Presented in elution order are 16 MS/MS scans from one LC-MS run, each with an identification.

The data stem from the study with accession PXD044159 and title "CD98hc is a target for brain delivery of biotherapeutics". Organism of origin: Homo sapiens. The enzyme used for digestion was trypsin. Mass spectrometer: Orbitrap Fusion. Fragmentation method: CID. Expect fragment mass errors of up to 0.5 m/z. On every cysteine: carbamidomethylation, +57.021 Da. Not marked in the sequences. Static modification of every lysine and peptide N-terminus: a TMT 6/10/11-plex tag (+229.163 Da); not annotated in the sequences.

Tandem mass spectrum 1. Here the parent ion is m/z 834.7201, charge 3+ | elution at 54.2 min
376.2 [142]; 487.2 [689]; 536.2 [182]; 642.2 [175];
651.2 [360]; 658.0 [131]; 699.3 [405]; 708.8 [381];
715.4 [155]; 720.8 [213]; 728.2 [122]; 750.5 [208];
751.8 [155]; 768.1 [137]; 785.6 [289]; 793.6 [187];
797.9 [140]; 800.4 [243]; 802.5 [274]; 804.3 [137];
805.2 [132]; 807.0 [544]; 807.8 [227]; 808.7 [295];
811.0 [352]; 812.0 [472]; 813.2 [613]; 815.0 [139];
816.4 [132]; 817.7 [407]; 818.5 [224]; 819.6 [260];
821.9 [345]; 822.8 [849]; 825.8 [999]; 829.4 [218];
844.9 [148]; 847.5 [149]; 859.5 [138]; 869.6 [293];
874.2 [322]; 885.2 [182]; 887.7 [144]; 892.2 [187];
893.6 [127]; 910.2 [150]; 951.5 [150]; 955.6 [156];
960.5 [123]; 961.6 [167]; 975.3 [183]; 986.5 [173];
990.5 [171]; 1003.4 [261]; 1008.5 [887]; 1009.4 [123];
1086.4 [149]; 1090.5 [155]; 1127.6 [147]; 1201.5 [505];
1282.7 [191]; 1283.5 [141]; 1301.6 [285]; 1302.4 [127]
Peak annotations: y1 at 376.2, b3 at 487.2, y2 at 536.2, y9(2+) at 651.2, y3 at 699.3, y10(2+) at 708.8, b13(2+) at 750.5, b15(2+) at 822.8, b7 at 829.4, y4 at 859.5, b16-H2O(2+) at 893.6, y6 at 1003.4, y16(2+) at 1008.5, b9 at 1086.4, y7 at 1090.5, b10 at 1201.5, y9 at 1301.6, y9+i at 1302.4
Candidate peptides:
1) GTVPGSTPCDPNSGSCYCK: firm

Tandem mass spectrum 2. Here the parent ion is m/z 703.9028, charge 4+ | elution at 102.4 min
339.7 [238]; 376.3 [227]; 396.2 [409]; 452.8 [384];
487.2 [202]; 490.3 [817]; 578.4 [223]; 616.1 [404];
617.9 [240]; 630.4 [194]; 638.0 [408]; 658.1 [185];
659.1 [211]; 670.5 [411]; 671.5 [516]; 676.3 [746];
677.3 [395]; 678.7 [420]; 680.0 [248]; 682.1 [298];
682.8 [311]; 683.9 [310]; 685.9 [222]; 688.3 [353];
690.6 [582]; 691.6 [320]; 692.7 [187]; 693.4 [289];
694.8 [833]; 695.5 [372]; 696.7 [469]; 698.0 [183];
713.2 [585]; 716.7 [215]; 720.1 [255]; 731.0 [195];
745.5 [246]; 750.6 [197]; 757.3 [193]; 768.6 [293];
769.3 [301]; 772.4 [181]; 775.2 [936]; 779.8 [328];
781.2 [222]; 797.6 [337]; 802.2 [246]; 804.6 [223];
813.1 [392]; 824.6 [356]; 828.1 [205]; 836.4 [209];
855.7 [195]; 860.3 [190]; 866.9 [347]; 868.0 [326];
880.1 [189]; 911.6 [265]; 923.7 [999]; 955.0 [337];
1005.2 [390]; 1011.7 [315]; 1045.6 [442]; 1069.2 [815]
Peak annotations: b4(2+) at 339.7, y1 at 376.3, b6(2+) at 452.8, y2 at 490.3, b10-H2O(2+) at 617.9, y3 at 676.3, y3+i at 677.3, b11-H2O(2+) at 682.1, b17(3+) at 713.2, y10(2+) at 781.2, y4 at 804.6, y11(2+) at 824.6, b14(2+) at 866.9, y13(2+) at 911.6, b15(2+) at 923.7, y14(2+) at 955.0, b16(2+) at 1005.2, y15(2+) at 1011.7, b17(2+) at 1069.2
Candidate peptides:
1) TPHLILSSSSQRPVIYQWNK: firm

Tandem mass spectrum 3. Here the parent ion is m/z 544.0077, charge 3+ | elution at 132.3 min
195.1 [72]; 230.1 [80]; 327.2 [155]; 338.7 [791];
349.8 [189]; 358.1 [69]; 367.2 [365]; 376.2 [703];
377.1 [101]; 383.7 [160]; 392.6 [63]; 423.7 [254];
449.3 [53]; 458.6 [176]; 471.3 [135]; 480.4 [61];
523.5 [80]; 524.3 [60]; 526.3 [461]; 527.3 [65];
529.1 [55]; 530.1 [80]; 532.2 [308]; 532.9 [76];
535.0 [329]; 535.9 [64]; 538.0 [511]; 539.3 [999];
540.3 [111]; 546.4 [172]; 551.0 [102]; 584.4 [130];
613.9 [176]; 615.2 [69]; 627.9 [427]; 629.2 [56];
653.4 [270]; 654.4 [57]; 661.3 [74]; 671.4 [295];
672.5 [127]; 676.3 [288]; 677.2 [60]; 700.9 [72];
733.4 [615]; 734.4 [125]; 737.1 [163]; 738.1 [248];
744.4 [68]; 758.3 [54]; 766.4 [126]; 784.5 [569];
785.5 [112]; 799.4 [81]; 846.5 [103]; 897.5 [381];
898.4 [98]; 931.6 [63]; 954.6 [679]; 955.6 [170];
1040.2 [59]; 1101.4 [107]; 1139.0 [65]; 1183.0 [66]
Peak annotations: b5-H2O(2+) at 327.2, y3(2+) at 338.7, y7(3+) at 349.8, b2 at 358.1, y4(2+) at 367.2, y1 at 376.2, y1+i at 377.1, b6-H2O(2+) at 383.7, b6(2+) at 392.6, y5(2+) at 423.7, b7(2+) at 449.3, b3 at 471.3, y6(2+) at 480.4, parent-H2O(3+) at 538.0, y2 at 539.3, y2+i at 540.3, b9(2+) at 546.4, b4 at 584.4, b10(2+) at 627.9, b5-H2O at 653.4, b5-H2O+i at 654.4, b5 at 671.4, y3 at 676.3, y3+i at 677.2, y4 at 733.4, y4+i at 734.4, b6-H2O at 766.4, b6 at 784.5, b6+i at 785.5, y5 at 846.5, b7 at 897.5, b7+i at 898.4, b8 at 954.6, b8+i at 955.6
Candidate peptides:
1) GAILSLLGHYK: firm

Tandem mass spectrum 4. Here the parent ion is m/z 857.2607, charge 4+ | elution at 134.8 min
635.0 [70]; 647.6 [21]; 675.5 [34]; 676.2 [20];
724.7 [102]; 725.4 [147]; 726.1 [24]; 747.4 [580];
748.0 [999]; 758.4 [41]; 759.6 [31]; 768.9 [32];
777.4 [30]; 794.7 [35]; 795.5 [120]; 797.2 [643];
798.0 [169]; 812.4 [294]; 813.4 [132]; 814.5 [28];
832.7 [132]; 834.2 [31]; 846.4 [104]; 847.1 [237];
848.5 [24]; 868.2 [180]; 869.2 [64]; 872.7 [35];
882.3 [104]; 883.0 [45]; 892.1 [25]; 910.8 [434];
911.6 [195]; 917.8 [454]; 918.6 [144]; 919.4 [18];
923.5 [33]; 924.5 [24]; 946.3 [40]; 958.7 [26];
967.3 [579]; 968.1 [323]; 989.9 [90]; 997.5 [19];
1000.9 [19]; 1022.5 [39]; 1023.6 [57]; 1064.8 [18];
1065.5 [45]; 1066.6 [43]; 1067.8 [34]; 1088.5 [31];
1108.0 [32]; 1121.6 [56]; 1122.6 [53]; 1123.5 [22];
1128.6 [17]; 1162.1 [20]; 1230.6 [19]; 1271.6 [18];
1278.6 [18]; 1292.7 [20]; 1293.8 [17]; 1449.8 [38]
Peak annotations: y9(2+) at 635.0, b16(2+) at 725.4, y11(2+) at 747.4, y12(2+) at 797.2, b8 at 812.4, b8+i at 813.4, b19(2+) at 832.7, y13(2+) at 846.4, b20(2+) at 868.2, y14(2+) at 882.3, y15(2+) at 910.8, b21(2+) at 917.8, y16(2+) at 946.3, b22(2+) at 967.3, y17(2+) at 989.9, b11 at 1065.5, b14 at 1292.7, b14+i at 1293.8
Candidate peptides:
1) AGAGLGGVPGVGGLGVSAGAVVPQPGAGVKPGK: good

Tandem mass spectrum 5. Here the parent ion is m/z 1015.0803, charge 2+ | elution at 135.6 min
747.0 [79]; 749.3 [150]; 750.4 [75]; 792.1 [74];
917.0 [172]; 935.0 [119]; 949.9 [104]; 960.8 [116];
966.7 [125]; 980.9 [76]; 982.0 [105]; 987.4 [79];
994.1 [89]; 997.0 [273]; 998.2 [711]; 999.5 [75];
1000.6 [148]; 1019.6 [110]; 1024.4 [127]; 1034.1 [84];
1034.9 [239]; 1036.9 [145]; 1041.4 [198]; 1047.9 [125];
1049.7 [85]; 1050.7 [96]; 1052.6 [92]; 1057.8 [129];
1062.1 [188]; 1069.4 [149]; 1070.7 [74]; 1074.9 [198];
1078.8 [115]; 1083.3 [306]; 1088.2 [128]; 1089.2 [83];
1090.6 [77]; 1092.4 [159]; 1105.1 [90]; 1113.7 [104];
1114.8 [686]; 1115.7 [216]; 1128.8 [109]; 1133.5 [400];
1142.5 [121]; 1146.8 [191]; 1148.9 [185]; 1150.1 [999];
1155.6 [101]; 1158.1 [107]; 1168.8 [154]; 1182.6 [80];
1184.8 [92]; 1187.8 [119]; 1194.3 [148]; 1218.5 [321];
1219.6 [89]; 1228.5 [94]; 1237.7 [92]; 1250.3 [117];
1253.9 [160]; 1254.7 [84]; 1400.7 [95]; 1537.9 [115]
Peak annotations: b7 at 1083.3, y9 at 1090.6, y10 at 1237.7, y11 at 1400.7, y12 at 1537.9
Candidate peptides:
1) YVHYFSGLLSGSIK: good

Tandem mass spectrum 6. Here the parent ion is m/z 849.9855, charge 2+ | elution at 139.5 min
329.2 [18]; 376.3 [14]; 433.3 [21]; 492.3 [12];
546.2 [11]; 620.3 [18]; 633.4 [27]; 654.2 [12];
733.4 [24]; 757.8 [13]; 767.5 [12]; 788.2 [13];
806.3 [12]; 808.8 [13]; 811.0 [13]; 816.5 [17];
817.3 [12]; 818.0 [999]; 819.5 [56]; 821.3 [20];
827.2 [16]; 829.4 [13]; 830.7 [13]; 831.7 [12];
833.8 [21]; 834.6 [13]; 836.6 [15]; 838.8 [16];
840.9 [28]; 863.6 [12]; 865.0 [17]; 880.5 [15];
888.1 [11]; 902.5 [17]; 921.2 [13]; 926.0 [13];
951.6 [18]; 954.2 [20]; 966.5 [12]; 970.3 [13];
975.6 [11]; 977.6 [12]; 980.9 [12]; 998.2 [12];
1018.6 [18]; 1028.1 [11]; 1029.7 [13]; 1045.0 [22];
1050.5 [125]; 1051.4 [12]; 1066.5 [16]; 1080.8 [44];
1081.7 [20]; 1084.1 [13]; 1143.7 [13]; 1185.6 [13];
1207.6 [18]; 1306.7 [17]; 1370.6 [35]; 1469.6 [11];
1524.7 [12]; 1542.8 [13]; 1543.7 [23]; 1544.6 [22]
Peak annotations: y2 at 433.3, y4 at 633.4, b5 at 733.4, y5 at 819.5, parent-H2O(2+) at 840.9, y10 at 1370.6
Candidate peptides:
1) VYGALM(ox)WSLGK: good

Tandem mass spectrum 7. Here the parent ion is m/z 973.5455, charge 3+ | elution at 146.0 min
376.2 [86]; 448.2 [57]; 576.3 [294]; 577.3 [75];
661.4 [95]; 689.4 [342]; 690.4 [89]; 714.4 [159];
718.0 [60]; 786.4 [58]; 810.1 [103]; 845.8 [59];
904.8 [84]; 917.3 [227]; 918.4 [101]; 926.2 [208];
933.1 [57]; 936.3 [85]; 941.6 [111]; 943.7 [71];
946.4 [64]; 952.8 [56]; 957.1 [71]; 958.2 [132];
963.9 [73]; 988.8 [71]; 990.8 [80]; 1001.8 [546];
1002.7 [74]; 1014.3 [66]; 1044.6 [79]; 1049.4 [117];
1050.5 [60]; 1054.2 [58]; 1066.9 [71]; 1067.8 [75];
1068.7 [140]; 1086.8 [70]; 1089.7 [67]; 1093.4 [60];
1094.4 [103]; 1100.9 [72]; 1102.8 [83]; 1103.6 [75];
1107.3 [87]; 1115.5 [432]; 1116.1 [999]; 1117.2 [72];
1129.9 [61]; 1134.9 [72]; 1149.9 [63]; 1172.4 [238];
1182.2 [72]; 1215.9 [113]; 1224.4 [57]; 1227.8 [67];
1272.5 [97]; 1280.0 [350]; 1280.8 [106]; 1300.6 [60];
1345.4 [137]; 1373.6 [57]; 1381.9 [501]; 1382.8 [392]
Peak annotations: y1 at 376.2, b2 at 448.2, b3 at 576.3, b3+i at 577.3, a4 at 661.4, b4 at 689.4, b4+i at 690.4, y4 at 714.4, y10(2+) at 718.0, b5 at 786.4, y12(2+) at 810.1, y13(2+) at 845.8, b6 or b16-H2O(2+) at 917.3, b16(2+) at 926.2, y17(2+) at 1001.8, y7 at 1068.7, b19-H2O(2+) or b19-NH3(2+) at 1094.4, y19(2+) at 1116.1, y20(2+) at 1172.4, b21(2+) at 1215.9, b22(2+) at 1272.5, y22(2+) at 1280.0, b11 at 1300.6
Candidate peptides:
1) MSQLPMPGGTAPSPLRPWAPQIK: firm

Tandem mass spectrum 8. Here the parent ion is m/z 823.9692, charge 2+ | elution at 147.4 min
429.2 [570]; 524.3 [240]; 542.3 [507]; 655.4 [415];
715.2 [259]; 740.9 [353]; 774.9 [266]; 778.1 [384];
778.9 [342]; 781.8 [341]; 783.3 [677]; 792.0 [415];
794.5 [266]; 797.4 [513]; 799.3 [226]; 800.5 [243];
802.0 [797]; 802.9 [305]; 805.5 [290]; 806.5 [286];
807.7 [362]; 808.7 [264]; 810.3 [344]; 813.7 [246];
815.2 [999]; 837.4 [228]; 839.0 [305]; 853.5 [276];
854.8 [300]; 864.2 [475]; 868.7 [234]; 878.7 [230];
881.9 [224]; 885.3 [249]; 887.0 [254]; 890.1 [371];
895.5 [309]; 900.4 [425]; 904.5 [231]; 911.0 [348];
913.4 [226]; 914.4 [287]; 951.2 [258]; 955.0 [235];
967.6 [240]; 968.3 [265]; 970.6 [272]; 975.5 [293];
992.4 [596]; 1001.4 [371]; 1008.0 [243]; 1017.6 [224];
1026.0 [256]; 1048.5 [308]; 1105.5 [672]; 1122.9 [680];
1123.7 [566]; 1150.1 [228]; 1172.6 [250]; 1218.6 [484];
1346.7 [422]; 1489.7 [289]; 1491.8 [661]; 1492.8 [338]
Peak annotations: b2 at 429.2, b3-H2O at 524.3, b3 at 542.3, b4 at 655.4, b5 at 783.3, parent-H2O(2+) at 815.2, b6 at 914.4, y8 at 992.4, b7 at 1001.4, y9 at 1105.5, y10 at 1218.6, y11 at 1346.7
Candidate peptides:
1) AQLIQMSWTALR: firm

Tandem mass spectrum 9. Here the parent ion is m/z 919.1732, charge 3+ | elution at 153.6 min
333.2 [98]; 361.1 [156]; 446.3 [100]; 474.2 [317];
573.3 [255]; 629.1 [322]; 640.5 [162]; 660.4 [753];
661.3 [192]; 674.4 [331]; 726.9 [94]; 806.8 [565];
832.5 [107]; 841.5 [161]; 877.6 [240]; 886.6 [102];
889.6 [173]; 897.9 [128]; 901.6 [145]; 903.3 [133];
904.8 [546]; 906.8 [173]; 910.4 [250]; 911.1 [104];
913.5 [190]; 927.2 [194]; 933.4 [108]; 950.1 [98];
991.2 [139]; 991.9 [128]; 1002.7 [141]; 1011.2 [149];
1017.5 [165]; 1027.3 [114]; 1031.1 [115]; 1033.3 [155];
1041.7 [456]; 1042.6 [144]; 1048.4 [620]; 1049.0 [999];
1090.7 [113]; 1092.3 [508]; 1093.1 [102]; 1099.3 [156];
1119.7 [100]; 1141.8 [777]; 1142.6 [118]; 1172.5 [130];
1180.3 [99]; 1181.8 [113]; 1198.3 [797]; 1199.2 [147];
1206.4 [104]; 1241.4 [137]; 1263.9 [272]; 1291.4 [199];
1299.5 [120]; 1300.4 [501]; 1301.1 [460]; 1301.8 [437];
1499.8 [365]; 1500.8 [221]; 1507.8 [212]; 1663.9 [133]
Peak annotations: a1 at 333.2, b1 at 361.1, y4 at 446.3, b2 at 474.2, b3 at 573.3, b9(2+) at 629.1, y6 at 660.4, y6+i at 661.3, b4 at 674.4, b11(2+) at 726.9, b14(2+) at 877.6, y8 at 903.3, parent-H2O(3+) at 913.5, b15(2+) at 927.2, b16(2+) at 991.2, y19(2+) at 1041.7, b17(2+) at 1049.0, y20(2+) at 1092.3, b18(2+) at 1099.3, y21(2+) at 1141.8, y11 at 1172.5, y22(2+) at 1198.3, b20(2+) at 1206.4, b22(2+) at 1291.4, y14 at 1499.8, y14+i at 1500.8
Candidate peptides:
1) MIVTPQSNRPVMGIVQDTLTAVR: firm

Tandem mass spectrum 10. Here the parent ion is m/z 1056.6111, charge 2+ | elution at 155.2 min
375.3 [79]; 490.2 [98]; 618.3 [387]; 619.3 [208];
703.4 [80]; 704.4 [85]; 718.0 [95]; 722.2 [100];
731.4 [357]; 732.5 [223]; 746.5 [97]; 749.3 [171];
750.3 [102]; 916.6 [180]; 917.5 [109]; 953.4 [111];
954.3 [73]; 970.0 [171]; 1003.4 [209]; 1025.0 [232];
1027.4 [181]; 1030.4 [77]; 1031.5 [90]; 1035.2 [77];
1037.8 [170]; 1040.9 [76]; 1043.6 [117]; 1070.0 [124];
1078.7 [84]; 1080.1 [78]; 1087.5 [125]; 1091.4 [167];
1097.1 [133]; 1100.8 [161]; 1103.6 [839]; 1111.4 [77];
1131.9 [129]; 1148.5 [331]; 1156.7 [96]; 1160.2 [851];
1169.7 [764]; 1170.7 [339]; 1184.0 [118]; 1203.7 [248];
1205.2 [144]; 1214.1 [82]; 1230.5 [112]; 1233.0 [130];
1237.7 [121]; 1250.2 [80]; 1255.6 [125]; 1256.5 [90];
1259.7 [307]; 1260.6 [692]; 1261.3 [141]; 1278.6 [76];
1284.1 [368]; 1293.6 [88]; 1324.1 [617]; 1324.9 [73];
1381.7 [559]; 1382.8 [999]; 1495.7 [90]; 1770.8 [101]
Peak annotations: b2 at 490.2, b3 at 618.3, b3+i at 619.3, a4 at 703.4, y5-H2O at 704.4, y5 at 722.2, b4 at 731.4, y8 at 1043.6, y9 or b8 at 1156.7, y11 at 1381.7
Candidate peptides:
1) LFQIPQISYASTSAK: good

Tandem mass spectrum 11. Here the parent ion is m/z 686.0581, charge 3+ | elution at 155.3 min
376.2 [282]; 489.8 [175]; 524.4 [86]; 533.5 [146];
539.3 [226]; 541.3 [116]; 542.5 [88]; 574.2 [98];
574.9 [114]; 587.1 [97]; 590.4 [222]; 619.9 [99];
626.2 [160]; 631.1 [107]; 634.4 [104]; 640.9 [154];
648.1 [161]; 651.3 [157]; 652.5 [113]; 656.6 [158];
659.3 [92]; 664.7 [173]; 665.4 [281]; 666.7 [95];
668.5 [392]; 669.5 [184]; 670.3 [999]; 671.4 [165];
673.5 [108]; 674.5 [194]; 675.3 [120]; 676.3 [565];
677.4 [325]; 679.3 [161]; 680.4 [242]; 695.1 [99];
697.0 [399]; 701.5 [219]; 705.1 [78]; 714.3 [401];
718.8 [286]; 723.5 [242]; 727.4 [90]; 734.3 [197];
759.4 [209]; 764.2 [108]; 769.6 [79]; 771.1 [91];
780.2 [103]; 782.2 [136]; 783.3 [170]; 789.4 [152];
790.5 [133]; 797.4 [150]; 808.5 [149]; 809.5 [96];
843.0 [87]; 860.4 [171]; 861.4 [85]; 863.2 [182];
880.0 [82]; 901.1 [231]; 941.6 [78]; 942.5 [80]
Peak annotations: b9(2+) at 533.5, b3 at 541.3, b11(2+) at 634.4, y5 at 676.3, y5+i at 677.4, y6 at 789.4, b6 at 808.5, b6+i at 809.5, y7 at 860.4, y7+i at 861.4, b16(2+) at 941.6
Candidate peptides:
1) LVVPGLLGSMALSNHYR: firm

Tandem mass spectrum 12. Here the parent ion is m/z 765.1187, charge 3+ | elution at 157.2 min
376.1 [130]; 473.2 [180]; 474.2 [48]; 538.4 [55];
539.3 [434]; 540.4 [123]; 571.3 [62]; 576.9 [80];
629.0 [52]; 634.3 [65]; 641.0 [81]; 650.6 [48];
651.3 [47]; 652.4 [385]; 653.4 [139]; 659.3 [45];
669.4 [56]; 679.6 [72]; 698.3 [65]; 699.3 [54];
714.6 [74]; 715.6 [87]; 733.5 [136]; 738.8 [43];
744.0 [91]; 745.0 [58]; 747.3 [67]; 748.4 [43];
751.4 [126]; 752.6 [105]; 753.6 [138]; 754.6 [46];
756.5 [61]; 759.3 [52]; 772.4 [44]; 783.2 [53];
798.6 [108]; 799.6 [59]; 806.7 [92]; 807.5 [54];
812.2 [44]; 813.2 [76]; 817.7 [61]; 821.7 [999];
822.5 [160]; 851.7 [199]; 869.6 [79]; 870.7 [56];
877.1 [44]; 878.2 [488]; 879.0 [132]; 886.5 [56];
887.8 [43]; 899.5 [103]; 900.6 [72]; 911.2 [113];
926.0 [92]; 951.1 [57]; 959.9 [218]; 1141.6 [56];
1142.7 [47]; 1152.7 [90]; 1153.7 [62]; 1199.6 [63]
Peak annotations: y1 or y4(2+) at 376.1, y2 at 539.3, y2+i at 540.4, b9(2+) at 629.0, y3 at 652.4, y3+i at 653.4, b10(2+) at 679.6, y4-H2O at 733.5, y4 at 751.4, b5 at 798.6, b5+i at 799.6, b13(2+) at 821.7, b14(2+) at 878.2, b15(2+) or y15-H2O(2+) at 959.9, b8 at 1199.6
Candidate peptides:
1) QILTLSWQGTGQVIYK: good

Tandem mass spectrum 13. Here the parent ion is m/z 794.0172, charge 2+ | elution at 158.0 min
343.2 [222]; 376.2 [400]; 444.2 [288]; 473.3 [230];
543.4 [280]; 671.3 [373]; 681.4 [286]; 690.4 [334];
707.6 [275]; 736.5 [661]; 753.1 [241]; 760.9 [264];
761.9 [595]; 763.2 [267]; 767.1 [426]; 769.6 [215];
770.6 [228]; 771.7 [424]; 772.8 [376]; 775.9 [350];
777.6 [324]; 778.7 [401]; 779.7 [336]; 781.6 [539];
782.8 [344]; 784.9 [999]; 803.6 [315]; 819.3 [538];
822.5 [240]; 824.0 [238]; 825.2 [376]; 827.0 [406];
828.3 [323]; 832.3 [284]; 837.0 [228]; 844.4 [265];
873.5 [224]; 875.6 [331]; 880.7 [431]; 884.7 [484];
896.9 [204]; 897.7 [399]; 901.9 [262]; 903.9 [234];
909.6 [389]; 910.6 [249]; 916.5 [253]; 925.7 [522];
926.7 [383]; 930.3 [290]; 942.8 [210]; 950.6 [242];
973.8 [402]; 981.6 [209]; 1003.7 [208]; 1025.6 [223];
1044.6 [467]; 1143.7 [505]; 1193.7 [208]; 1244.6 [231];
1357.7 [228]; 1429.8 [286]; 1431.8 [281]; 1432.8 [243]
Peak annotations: y1 at 376.2, b2 at 444.2, b3 at 543.4, b5 at 671.3, y4 at 690.4, parent-H2O(2+) at 784.9, y5 at 803.6, b7 at 897.7, y6 at 916.5, b8 at 1025.6, y8 at 1044.6, y9 at 1143.7, b10-H2O at 1193.7
Candidate peptides:
1) TIVGALIQSVK: firm

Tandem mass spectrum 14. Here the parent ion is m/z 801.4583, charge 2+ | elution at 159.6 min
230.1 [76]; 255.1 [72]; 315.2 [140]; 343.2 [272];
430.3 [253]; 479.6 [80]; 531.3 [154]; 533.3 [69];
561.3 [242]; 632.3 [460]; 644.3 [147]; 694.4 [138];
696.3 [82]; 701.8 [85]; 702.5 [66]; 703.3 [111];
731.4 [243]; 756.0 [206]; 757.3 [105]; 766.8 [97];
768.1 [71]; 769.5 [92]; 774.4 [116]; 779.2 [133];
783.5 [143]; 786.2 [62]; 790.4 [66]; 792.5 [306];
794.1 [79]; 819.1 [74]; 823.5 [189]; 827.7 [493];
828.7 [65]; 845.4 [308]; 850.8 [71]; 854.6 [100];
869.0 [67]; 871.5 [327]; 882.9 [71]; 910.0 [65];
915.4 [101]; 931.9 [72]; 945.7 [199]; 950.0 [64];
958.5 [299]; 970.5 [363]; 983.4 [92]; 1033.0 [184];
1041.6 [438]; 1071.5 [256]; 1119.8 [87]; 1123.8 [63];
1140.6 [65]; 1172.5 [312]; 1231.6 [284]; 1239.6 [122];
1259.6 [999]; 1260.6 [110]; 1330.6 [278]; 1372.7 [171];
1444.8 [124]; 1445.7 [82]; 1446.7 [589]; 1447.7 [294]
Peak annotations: y2-NH3 at 255.1, a1 at 315.2, b1 at 343.2, b2 at 430.3, y4 at 531.3, a3 at 533.3, b3 at 561.3, b4 at 632.3, y5 at 644.3, a5 at 703.3, b5 at 731.4, y6 at 757.3, parent-H2O(2+) at 792.5, b6 at 845.4, y7 at 871.5, b7 at 958.5, y8 at 970.5, y9 at 1041.6, b8 at 1071.5, y10 at 1172.5, b9 at 1231.6, y11 at 1259.6, y11+i at 1260.6, b10 at 1330.6
Candidate peptides:
1) LSMAVNLLCVPR: firm

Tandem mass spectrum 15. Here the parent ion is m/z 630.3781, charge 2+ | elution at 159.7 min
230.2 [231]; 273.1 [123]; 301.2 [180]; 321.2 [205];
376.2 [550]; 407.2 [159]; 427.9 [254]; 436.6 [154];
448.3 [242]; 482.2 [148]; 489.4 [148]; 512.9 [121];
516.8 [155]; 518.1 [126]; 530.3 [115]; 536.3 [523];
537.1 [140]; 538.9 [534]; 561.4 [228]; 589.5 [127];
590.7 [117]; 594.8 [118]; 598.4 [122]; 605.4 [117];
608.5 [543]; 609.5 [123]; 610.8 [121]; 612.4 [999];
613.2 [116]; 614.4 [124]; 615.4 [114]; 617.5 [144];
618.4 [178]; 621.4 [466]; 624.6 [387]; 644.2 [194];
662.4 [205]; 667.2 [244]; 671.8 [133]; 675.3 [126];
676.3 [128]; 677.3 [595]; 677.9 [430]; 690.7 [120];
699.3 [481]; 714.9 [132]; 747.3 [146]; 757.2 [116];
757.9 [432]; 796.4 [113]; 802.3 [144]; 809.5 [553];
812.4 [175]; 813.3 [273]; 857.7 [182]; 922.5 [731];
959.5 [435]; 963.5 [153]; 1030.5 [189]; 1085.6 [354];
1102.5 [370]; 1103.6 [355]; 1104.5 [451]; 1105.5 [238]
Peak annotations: a1 at 273.1, b1 at 301.2, y2-NH3 at 321.2, b2 at 448.3, b3 at 561.4, y4 at 598.4, parent-H2O(2+) at 621.4, b4 at 662.4, y5 at 699.3, b5 at 809.5, y6 at 812.4, b6 at 922.5, y7 at 959.5, b7 at 1085.6
Candidate peptides:
1) AFLTFLYR: good

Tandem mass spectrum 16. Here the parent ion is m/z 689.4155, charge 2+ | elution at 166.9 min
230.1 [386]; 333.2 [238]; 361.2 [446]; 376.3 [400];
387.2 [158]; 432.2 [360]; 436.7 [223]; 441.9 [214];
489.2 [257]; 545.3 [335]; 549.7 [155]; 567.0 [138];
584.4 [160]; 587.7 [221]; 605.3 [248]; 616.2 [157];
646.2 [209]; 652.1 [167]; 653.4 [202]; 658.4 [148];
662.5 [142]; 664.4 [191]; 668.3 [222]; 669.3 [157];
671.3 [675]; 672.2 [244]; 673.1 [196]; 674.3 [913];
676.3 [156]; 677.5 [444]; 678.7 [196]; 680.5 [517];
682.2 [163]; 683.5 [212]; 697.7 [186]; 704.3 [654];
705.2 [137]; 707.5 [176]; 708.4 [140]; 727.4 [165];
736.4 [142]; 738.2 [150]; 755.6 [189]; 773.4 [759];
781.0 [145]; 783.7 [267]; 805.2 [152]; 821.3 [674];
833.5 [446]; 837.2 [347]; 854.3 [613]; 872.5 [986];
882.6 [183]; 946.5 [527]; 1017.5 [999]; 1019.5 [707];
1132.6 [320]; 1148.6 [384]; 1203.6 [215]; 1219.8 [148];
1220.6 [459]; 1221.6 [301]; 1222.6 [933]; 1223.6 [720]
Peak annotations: a1 at 333.2, b1 at 361.2, b2 at 432.2, y4-NH3 at 489.2, b3 at 545.3, y5 at 605.3, a4 at 646.2, b4 at 674.3, parent-H2O(2+) at 680.5, y6 at 704.3, y6+i at 705.2, b5 at 773.4, y7 at 833.5, b6 at 872.5, y8 at 946.5, y9 at 1017.5, b7 at 1019.5, b8 at 1132.6, b9 at 1203.6
Candidate peptides:
1) MALEVVFLAR: good